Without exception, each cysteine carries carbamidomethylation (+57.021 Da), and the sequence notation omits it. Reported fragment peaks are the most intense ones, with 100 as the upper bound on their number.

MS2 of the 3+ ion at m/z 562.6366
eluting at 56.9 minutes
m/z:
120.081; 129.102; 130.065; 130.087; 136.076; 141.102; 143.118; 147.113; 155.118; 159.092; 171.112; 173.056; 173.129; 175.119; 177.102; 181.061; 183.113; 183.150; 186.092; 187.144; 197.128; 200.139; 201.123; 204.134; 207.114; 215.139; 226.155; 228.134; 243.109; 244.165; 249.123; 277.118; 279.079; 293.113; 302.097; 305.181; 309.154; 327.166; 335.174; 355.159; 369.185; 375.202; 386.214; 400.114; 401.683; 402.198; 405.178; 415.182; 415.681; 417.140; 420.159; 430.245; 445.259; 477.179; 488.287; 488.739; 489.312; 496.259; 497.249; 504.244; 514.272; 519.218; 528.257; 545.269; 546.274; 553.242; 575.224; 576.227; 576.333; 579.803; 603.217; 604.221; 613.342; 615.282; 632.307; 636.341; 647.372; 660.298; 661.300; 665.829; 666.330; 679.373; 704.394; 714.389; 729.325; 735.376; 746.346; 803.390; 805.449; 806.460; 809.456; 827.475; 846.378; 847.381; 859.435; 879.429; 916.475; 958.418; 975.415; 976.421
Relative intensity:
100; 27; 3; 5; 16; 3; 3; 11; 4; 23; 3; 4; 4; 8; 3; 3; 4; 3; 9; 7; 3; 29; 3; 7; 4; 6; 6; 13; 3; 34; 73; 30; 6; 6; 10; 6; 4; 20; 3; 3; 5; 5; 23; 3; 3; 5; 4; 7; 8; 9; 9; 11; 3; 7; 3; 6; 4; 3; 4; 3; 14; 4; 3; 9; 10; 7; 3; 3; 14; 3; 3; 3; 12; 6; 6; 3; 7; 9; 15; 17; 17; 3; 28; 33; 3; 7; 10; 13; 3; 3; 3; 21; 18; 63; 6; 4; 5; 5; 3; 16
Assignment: NIFEQNILTVQPNR
Estimated probability: 0.99
PTMs: none
Elemental formula: C74H120N22O23
Monoisotopic mass: 1684.8897 Da
Error: -1.0 ppm
Cleavages seen: 11 of 13
Species: Psylliodes chrysocephalus
Fragment annotation:
120.081 → Imm-F
175.119 → y1
200.139 → a2
228.134 → b2
369.185 → y3-NH3
375.202 → b3
386.214 → y3
405.178 → internal FEQ
496.259 → y4-H2O
497.249 → y4-NH3
504.244 → b4
514.272 → y4
519.218 → internal FEQN
613.342 → y5
615.282 → b5-NH3
632.307 → b5
714.389 → y6
729.325 → b6-NH3
746.346 → b6
809.456 → y7-H2O
827.475 → y7
859.435 → b7
Likely interfering peptide: FEWDDWPK [z=2] - y1 147.113, y2 244.165, b2 277.118, y3 430.245, y4 545.269, y5 660.298, y6 846.378, y7 975.415

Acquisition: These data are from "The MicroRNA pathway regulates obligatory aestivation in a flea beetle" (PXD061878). In terms of species, the sample is from Psylliodes chrysocephalus. Experimental condition: material: whole body, adult females (pool of 4). Proteins were digested with trypsin. Precursors were fragmented using HCD; instrument: Q Exactive.